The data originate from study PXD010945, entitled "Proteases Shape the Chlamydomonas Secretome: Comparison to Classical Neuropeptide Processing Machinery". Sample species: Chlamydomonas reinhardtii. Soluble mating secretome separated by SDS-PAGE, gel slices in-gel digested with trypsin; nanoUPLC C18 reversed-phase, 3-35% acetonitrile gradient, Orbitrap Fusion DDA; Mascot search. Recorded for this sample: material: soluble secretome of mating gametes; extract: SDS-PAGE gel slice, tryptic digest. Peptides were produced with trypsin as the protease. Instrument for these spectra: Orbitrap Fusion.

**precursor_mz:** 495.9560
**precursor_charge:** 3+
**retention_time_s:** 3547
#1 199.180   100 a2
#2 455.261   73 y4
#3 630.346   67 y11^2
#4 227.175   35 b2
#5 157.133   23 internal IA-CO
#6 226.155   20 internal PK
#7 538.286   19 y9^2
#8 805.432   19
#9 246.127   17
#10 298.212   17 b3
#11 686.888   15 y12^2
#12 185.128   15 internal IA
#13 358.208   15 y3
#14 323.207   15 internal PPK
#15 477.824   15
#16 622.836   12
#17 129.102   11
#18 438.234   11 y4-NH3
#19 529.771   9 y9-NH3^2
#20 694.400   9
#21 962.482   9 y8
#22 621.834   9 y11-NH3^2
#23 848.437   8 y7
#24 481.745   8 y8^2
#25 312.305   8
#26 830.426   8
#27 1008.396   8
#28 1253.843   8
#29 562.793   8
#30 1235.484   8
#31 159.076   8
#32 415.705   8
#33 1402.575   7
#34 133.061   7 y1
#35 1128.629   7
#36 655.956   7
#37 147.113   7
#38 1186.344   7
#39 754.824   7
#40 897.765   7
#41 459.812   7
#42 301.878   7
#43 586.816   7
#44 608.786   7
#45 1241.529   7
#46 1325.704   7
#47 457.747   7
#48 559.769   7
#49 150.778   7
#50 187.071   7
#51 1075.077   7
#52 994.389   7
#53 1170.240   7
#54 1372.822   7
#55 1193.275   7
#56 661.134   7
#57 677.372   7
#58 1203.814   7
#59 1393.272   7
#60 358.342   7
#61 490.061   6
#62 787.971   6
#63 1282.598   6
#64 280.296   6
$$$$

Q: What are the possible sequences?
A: LIALINQHQPPKN [99%]